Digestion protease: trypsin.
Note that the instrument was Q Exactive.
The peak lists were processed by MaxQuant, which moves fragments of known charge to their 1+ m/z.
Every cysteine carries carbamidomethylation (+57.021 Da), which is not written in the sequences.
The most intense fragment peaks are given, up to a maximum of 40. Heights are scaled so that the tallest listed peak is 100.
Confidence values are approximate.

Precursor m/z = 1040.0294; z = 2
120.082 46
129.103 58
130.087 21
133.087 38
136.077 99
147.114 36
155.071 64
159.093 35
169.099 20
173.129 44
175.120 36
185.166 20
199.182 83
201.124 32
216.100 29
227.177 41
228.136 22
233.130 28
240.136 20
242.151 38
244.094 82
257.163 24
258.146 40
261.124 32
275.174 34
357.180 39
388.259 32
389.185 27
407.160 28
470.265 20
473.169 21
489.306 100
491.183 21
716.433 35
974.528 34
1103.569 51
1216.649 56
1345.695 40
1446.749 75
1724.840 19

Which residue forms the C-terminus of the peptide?
The residue is lysine (K).

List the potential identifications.
LLQDYTELEEENITLQK
How sure: 99%

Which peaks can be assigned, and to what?
m/z 147.114: y1
m/z 275.174: y2
m/z 388.259: y3
m/z 489.306: y4
m/z 716.433: y6
m/z 974.528: y8
m/z 1103.569: y9
m/z 1216.649: y10
m/z 1345.695: y11
m/z 1446.749: y12
m/z 1724.840: y14
m/z 227.177: b2
m/z 470.265: b4
m/z 129.103: y1-H2O
m/z 130.087: y1-NH3
m/z 257.163: y2-H2O
m/z 258.146: y2-NH3
m/z 199.182: a2
m/z 216.100: internal-QD-CO
m/z 228.136: internal-NI
m/z 242.151: internal-LQ
m/z 244.094: internal-QD
m/z 357.180: internal-LQD
m/z 407.160: internal-QDY
m/z 136.077: Y immonium

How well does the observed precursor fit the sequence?
We calculate m/z 1040.0282, so the error is +1.1 ppm.

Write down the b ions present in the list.
b2 and b4.